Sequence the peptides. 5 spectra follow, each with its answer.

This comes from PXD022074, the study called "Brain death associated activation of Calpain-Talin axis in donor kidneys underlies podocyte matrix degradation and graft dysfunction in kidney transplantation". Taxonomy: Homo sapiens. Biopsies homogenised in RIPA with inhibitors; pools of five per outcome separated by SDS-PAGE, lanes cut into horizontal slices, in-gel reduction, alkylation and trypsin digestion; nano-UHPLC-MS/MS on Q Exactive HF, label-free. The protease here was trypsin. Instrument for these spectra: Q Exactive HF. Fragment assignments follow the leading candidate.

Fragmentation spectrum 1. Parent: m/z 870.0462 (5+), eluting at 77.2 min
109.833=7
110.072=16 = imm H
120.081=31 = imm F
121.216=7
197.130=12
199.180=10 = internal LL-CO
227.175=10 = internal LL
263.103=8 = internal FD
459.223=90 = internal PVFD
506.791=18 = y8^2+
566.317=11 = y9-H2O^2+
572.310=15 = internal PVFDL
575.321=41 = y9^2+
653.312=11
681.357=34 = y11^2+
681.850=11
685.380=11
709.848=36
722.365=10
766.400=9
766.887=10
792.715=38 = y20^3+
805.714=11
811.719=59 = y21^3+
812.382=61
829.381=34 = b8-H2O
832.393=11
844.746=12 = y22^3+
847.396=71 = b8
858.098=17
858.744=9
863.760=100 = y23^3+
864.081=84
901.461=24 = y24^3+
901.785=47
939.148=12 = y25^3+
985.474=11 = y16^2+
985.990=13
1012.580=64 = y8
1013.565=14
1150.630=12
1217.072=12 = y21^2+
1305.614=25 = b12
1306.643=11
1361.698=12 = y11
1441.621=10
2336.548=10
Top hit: QAFQGDSIPVFDLLILGVGPDGHTC(+57.02)SLFPDHPLLQEREK (0.90)
Calculated monoisotopic mass: 4345.1841 Da

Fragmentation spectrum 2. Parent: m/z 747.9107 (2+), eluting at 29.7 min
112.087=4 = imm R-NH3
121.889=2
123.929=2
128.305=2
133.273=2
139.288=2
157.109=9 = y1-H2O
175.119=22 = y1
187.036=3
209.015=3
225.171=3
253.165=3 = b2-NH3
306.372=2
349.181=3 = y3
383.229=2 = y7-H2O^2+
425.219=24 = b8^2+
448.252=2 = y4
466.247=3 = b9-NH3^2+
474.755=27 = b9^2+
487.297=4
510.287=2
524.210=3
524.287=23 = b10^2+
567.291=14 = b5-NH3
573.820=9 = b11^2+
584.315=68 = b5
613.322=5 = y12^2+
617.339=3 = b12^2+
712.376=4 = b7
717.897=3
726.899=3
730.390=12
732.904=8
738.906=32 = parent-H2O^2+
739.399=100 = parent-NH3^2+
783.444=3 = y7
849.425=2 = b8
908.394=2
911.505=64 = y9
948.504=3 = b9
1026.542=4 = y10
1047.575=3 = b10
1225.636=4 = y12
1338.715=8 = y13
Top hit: RLAQDGAHVVVSSR (0.99)
Calculated monoisotopic mass: 1493.8063 Da

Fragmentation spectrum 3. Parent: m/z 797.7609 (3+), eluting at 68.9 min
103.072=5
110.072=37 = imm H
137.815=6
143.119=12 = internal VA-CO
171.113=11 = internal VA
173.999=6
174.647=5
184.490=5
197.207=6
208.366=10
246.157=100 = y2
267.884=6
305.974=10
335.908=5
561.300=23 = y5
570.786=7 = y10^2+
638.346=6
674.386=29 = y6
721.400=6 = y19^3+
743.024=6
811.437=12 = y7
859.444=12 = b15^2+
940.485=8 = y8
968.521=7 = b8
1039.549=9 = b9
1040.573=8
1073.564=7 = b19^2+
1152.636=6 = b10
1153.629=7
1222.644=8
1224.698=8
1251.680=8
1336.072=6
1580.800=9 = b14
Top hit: NDLLQRLDALVAEEHLTVDAR (0.90)
Calculated monoisotopic mass: 2390.2554 Da

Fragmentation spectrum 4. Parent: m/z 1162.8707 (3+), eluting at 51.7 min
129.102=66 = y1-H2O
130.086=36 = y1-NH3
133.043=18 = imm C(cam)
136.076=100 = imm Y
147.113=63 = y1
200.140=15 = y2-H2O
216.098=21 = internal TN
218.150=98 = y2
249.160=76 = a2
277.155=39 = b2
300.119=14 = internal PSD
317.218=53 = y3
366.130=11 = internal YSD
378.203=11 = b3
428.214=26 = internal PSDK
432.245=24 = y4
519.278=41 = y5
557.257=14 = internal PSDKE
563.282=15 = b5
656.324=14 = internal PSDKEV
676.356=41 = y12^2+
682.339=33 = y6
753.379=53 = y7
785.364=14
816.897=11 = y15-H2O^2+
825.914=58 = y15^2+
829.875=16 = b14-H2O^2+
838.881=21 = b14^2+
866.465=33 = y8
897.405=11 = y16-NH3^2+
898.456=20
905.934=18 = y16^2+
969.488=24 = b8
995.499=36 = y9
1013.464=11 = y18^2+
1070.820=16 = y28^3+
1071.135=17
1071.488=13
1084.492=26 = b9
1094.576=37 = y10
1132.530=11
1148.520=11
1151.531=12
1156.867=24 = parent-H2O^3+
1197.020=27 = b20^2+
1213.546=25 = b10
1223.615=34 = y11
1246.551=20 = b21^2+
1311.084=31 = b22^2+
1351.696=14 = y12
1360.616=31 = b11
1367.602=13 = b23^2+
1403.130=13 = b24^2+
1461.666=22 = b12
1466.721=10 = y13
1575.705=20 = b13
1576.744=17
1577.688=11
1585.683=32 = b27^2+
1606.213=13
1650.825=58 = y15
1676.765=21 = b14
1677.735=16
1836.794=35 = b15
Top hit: YLTNAYSRDEFTNTC(+57.02)PSDKEVEIAYSDVAK (0.99)
Calculated monoisotopic mass: 3485.5933 Da

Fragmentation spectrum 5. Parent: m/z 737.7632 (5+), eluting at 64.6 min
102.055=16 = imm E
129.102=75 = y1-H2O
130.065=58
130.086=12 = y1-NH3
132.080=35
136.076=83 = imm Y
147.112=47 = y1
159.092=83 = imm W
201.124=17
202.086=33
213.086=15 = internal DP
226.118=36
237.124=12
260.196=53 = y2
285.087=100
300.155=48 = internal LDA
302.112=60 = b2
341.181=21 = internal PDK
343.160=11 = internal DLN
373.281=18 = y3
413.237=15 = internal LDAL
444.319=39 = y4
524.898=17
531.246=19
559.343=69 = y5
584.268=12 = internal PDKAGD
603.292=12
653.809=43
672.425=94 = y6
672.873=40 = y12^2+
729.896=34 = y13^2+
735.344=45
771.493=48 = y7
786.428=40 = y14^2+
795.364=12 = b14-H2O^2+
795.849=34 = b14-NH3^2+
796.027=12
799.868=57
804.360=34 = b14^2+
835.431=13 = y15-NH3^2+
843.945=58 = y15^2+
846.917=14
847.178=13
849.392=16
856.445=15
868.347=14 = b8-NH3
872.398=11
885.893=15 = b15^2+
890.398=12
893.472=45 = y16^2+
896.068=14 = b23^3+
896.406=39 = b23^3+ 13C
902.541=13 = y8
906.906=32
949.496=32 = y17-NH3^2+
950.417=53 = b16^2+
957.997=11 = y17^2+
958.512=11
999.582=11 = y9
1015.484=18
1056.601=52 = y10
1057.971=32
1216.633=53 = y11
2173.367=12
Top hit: WDPDKAGDKPHMQTYEVDLNKC(+57.02)GPMVLDALIK (0.99)
Calculated monoisotopic mass: 3683.7786 Da